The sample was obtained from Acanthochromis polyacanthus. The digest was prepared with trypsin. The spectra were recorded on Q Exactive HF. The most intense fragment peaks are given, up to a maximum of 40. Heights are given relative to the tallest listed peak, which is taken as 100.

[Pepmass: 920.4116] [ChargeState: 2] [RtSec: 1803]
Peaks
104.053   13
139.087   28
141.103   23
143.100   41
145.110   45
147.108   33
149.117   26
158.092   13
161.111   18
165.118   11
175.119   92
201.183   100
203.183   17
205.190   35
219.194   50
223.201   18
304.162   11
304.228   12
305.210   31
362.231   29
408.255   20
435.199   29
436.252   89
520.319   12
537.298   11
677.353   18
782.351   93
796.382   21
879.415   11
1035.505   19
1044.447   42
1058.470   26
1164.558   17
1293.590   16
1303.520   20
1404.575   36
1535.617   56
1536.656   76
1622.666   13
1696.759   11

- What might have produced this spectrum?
  #1 [iTRAQ8plex]-MTGSDFDFAEMER (prob. 99%)

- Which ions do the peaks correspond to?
  782.351 y6 | 175.119 y1 | 436.252 b1 | 1536.656 b11 | 1044.447 y8 | 1404.575 y12 | 305.210 whole tag | 435.199 y3 | 1058.470 b7 | 796.382 b5 | 1303.520 y11 | 408.255 a1 | 158.092 y1-NH3 | 104.053 imm(M) | 537.298 b2 | 304.162 y2
Another precursor seems to contribute: [iTRAQ8plex]-GWEEGVAMMSVGQR [z=2] - 677.353 b3 | 879.415 y8 | 1035.505 y10 | 1164.558 b8 | 1293.590 y12